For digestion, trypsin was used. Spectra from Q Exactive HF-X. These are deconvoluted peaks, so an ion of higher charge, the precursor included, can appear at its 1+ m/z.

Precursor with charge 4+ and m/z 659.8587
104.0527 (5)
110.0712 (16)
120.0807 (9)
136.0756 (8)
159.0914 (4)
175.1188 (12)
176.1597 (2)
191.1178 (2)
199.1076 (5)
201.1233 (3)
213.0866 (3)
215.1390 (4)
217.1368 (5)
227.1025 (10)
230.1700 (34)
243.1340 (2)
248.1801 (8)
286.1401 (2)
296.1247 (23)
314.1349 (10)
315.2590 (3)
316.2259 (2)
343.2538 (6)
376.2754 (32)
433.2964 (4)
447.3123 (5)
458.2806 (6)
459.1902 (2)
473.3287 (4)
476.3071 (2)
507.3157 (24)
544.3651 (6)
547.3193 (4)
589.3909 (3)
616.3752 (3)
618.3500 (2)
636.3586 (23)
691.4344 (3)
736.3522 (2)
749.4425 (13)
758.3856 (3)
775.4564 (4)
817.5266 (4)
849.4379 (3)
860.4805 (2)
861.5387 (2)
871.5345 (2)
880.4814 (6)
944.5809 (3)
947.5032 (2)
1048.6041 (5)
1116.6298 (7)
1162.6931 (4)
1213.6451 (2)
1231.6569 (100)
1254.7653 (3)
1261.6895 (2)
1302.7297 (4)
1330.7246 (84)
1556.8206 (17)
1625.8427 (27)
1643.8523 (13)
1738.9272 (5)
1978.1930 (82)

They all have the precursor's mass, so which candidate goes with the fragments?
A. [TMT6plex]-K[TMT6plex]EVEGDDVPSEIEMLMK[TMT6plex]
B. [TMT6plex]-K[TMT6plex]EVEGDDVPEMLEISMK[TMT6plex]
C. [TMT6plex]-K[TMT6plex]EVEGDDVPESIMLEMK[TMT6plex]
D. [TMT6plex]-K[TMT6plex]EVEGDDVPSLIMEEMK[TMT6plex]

Option C.

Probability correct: 99%
Fragment annotation:
mz,ion
376.2754,y1
507.3157,y2
636.3586,y3
749.4425,y4
880.4814,y5
944.5809,b4
1116.6298,b6
1231.6569,b7
1330.7246,b8
1556.8206,b10
1643.8523,b11
618.3500,y3-H2O
1213.6451,b7-H2O
1625.8427,b11-H2O
1738.9272,b12-H2O
1302.7297,a8
199.1076,int. PE-CO
201.1233,int. SI
215.1390,int. LE-CO
227.1025,int. PE
243.1340,int. LE
286.1401,int. VEG
296.1247,int. PES-H2O
314.1349,int. PES
104.0527,immonium M
230.1700,intact tag